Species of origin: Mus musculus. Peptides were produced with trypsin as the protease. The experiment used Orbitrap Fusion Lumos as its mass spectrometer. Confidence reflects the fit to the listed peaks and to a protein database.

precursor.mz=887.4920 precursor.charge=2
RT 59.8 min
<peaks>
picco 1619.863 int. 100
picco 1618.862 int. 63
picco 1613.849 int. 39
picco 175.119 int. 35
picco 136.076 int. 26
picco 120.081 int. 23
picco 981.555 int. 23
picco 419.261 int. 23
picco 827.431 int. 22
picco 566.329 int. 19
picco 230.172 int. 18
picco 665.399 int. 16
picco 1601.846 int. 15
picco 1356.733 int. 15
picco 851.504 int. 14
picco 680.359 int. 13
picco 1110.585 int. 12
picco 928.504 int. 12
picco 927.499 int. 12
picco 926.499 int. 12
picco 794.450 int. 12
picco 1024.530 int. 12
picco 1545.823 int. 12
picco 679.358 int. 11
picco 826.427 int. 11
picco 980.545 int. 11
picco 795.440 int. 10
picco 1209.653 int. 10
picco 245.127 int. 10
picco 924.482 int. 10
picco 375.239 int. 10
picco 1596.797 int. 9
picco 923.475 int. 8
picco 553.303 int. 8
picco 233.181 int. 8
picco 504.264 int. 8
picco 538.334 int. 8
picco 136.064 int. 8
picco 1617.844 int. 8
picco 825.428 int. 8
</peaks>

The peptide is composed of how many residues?
Length: 12 residues.

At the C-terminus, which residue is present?
Arginine, symbol R.

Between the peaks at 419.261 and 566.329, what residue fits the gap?
Observed 147.068, residue mass 147.068, matched to phenylalanine (F).

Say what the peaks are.
175.12 (y1+); 375.24 (y3+); 851.50 (y7+); 980.55 (y8+); 419.26 (b1+); 566.33 (b2+); 665.40 (b3+); 794.45 (b4+); 923.48 (b5+); 1024.53 (b6+); 245.13 (y2-NH3+); 538.33 (a2+); 120.08 (imm F); 136.08 (imm Y)

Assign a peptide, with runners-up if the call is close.
* [+304.2071]-NFVEETVYLLSR (confidence 99%)

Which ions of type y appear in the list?
y1, y3, y7 and y8.

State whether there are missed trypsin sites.
No, none.

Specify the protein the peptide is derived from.
Vacuolar protein sorting-associated protein 41 homolog (Vps41, Q5KU39), residues 650 to 661.